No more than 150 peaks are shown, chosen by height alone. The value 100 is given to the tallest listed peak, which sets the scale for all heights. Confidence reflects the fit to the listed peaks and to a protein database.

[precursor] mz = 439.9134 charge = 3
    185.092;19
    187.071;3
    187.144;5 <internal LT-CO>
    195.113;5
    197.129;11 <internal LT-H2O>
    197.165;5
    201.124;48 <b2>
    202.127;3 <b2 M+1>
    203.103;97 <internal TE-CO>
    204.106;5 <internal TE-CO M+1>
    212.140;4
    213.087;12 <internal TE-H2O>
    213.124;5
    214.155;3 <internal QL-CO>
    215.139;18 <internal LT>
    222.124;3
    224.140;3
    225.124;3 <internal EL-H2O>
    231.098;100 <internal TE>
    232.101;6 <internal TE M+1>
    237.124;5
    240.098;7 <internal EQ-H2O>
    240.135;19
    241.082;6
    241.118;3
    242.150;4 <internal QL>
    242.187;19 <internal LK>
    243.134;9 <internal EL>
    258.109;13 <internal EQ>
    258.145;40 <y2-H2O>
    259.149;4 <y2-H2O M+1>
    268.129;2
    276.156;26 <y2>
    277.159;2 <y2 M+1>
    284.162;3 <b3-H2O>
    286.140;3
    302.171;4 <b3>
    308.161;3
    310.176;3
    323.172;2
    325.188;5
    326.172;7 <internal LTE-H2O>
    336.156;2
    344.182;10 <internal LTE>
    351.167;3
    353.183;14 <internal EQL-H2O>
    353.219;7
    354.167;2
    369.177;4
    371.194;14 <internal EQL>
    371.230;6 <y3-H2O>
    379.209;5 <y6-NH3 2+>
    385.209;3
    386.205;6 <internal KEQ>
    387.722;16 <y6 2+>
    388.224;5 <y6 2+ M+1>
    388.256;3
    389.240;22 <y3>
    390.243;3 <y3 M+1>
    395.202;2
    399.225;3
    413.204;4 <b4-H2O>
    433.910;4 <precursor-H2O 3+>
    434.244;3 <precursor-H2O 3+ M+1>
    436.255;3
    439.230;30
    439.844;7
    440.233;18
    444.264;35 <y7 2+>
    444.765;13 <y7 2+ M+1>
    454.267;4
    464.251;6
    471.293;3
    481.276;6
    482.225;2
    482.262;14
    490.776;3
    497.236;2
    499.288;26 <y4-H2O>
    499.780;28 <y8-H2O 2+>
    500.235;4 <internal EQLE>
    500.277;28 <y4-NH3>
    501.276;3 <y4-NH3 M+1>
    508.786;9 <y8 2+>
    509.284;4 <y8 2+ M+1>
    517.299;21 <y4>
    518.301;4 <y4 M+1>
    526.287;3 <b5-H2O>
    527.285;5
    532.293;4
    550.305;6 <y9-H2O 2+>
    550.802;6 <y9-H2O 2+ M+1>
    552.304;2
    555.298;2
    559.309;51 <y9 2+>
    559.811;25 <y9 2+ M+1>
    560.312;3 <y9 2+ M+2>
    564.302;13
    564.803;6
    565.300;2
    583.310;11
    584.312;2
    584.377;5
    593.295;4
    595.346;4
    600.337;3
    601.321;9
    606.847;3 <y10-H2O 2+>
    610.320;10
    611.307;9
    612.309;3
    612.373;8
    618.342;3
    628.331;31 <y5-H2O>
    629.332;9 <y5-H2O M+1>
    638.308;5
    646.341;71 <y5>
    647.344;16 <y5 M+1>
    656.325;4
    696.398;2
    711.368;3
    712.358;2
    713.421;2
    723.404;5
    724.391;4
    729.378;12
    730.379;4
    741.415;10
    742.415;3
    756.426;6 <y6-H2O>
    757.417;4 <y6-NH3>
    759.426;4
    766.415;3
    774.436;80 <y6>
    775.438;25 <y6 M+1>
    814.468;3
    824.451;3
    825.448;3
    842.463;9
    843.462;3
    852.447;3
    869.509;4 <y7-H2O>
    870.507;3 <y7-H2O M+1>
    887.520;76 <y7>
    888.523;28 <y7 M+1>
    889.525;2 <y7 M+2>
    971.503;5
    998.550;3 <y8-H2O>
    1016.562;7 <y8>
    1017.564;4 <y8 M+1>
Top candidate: SLTELKEQLEK
How sure: 0.99
Lower-ranked matches: none found
Chemical formula: C57H100N14O21 | Calculated mass: 1316.7187 Da | Bonds covered: 8 of 10 | Protein match: DNA-directed RNA polymerase subunit alpha (rpoA, Q8KAJ8) | Residues: 302-312 | Residues the ladder does not order: S1-L2, E10-K11

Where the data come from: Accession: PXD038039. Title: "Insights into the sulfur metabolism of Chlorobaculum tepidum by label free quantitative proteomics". Sampled organism(s): Chlorobaculum tepidum TLS. Sample details: material: extracellular sulfur globules; time: 40 hours post incubation. Digestion enzyme: trypsin. Fragmentation mode: HCD.